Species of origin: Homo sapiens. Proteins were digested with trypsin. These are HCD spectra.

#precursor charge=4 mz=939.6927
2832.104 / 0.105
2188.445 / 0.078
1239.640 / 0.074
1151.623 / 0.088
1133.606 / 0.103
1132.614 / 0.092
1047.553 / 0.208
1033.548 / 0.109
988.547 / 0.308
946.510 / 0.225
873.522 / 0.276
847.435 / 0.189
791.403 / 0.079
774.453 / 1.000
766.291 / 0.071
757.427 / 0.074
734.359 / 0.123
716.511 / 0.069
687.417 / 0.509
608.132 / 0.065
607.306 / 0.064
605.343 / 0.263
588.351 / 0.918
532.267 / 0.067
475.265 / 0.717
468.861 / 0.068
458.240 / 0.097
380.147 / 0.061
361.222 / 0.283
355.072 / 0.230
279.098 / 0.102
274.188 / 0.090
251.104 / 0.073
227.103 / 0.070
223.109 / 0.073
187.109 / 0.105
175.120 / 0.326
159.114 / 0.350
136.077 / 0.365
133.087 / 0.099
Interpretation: SVPEIHEQLVTYDEEGGGEMDTTSYDVSVLNSVR
Match probability: 90%
Other possibilities: none
PTMs: none | Mass error: +6.9 ppm | Matched intensity: 75% | Cleavages seen: 13 of 33 | Organism: Homo sapiens | Order not shown by the fragments: S1-V2, P3-L9, T11-S24
Ion assignments: [(136.077, "imm Y"), (159.114, "a2"), (175.120, "y1"), (187.109, "b2"), (223.109, "int(SY-CO)"), (227.103, "int(PE)"), (251.104, "int(SY)"), (274.188, "y2"), (279.098, "int(YD)"), (361.222, "y3"), (380.147, "int(TYD)"), (458.240, "y4-NH3"), (475.265, "y4"), (588.351, "y5"), (687.417, "y6"), (757.427, "y7-NH3"), (774.453, "y7"), (873.522, "y8"), (988.547, "y9"), (1033.548, "b9"), (1132.614, "b10"), (1133.606, "y10-H2O"), (1151.623, "y10")]